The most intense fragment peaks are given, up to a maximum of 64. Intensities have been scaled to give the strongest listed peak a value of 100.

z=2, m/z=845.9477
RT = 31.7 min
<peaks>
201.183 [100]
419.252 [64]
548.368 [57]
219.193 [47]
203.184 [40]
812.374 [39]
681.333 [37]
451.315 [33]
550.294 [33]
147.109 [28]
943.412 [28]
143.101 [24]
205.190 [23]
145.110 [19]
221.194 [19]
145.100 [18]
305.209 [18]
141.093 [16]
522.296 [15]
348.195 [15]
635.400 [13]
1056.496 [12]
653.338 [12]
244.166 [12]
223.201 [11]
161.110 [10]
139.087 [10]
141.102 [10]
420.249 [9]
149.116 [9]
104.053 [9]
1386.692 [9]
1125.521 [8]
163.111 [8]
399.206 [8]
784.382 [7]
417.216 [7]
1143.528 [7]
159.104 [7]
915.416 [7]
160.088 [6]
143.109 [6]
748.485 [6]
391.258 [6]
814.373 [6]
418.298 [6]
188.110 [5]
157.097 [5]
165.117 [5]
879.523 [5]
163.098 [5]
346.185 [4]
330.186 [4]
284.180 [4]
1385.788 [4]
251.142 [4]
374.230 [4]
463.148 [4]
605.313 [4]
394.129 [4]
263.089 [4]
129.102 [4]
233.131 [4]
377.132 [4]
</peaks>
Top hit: [iTRAQ8plex]-NMMMMLSPK[iTRAQ8plex] [0.99]
PTMs: an iTRAQ 8-plex tag on the N-terminus and an iTRAQ 8-plex tag on K9 | Calculated mass: 1689.8900 Da | Bond coverage: 8 of 8 | Protein match: Translation initiation factor IF-3 (infC, B0JKQ1) | Protein positions: 167-175 | Order not shown by the fragments: none
Fragment annotation:
451.315,y1
548.368,y2
635.400,y3
748.485,y4
879.523,y5
419.252,b1
550.294,b2
681.333,b3
812.374,b4
943.412,b5
1056.496,b6
1143.528,b7
1125.521,b7-H2O
391.258,a1
522.296,a2
653.338,a3
784.382,a4
915.416,a5
394.129,int(MMM)
104.053,immonium M
305.209,intact tag

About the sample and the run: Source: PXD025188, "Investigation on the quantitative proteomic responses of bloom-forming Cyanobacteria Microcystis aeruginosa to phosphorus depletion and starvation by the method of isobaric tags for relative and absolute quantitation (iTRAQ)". Organism of origin: Microcystis aeruginosa. Cells ground in liquid nitrogen, TCA/acetone precipitation, SDT lysis, FASP trypsin digestion, 8-plex iTRAQ labelling, pooled, SCX fractionation into 15 fractions, C18 nanoLC-MS/MS (60 min) on Q Exactive, positive mode, top-10 HCD. Conditions of this sample: strain: FACHB-905; material: cells; medium: BG-11 with varied phosphorus; time: 7 days; mixed conditions: phosphorus 5.4 mg/L (2 replicates), 0.054 mg/L (3 replicates), 0 mg/L (3 replicates); fraction: SCX fraction 6. Proteins were cut into peptides with trypsin. MS/MS on Q Exactive HF, fragmentation by HCD.